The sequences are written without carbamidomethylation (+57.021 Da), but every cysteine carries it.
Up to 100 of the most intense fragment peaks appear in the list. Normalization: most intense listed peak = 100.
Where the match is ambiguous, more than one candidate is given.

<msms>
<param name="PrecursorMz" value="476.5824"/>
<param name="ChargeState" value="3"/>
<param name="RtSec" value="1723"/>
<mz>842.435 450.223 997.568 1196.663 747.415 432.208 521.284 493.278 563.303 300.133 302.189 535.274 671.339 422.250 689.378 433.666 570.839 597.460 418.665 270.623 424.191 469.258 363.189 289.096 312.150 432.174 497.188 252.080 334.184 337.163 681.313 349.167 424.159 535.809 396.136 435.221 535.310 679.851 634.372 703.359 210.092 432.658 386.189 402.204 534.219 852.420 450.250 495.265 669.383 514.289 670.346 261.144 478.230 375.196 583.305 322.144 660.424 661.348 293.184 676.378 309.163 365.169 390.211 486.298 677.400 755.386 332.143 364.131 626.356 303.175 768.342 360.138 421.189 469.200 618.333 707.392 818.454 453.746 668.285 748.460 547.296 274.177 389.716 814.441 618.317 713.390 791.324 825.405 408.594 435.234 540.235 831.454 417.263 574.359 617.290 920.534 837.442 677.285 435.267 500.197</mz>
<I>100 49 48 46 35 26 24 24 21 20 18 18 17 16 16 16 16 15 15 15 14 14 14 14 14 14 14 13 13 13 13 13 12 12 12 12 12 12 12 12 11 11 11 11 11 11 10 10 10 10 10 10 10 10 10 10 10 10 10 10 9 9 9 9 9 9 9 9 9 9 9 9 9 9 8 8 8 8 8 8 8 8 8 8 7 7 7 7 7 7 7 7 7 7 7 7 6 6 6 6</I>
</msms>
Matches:
1) ACGAAHLALISTDK (confidence 99%)
Bond coverage: 9 of 13
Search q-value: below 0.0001
Protein: UDP-N-acetylglucosamine 4,6-dehydratase/UDP-D-quinovosamine 4-dehydrogenase (CCNA_03316, A0A0H3CEK5)
Residues: 399-412
Neutral mass: 1426.725 Da
Order not fixed by the main ion series: A1-C2, H6-L7, T12-K14
Ion assignments: b3 (289.096) | int. GAAH (337.163) | b4 (360.138) | y3 (363.189) | y8-NH3++ (422.250) | y4-H2O (432.208) | y4 (450.223) | y5 (563.303) | y13-NH3++ (670.346) | y6 (676.378) | b7 (681.313) | y7 (747.415) | y9 (997.568) | y12 (1196.663)

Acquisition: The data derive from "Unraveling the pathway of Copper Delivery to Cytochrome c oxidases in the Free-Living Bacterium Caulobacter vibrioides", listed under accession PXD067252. The sample was taken from Caulobacter vibrioides NA1000. Experimental condition: strain: NA1000; material: whole cells. The digesting enzyme was trypsin. Analysis was carried out on timsTOF Pro.